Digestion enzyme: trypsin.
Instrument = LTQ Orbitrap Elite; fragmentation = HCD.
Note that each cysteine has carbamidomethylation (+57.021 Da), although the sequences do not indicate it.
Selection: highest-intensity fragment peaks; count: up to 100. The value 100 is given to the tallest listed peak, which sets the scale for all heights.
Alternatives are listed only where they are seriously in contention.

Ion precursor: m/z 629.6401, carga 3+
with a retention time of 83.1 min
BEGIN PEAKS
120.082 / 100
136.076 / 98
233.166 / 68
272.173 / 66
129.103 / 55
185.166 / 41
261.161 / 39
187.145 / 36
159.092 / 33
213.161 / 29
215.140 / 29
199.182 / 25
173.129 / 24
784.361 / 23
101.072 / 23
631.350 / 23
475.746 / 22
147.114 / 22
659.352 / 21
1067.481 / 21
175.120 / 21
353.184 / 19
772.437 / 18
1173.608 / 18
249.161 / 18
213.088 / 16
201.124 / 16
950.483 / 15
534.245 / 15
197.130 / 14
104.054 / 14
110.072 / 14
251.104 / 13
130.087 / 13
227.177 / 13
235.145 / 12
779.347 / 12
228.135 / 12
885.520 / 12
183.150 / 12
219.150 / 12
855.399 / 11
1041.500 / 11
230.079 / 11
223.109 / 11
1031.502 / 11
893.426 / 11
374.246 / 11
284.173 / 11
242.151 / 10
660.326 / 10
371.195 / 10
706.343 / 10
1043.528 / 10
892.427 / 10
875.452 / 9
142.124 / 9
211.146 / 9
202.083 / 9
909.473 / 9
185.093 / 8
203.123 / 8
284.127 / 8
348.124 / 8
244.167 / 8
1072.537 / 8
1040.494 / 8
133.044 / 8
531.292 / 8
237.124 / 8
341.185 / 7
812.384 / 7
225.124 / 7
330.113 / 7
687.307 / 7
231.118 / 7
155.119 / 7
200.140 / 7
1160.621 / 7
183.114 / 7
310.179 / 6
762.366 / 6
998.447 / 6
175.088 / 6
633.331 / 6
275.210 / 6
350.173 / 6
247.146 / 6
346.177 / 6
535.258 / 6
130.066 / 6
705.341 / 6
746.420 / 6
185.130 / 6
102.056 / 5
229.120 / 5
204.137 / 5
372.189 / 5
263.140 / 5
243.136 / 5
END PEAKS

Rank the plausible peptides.
FILVMTDPDAPSNSDHK - 0.99

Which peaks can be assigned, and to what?
- 147.114: y1
- 284.173: y2
- 687.307: y6
- 784.361: y7
- 855.399: y8
- 1067.481: y10
- 534.245: y10(2+)
- 261.161: b2
- 374.246: b3
- 129.103: y1-H2O
- 130.087: y1-NH3
- 233.166: a2
- 284.127: PDA internal
- 330.113: MTD-H2O internal
- 348.124: MTD internal
- 104.054: imm. M
- 110.072: imm. H
- 120.082: imm. F

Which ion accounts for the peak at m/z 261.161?
Identity of m/z 261.161: b2 - the first 2 residues (FI), charge 1+.

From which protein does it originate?
Tfs1p (TFS1, Q5A1M1), residues 130 to 146.

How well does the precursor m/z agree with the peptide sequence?
Calculated m/z 629.6366 implies an error of +5.5 ppm.

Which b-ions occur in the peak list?
b2 and b3.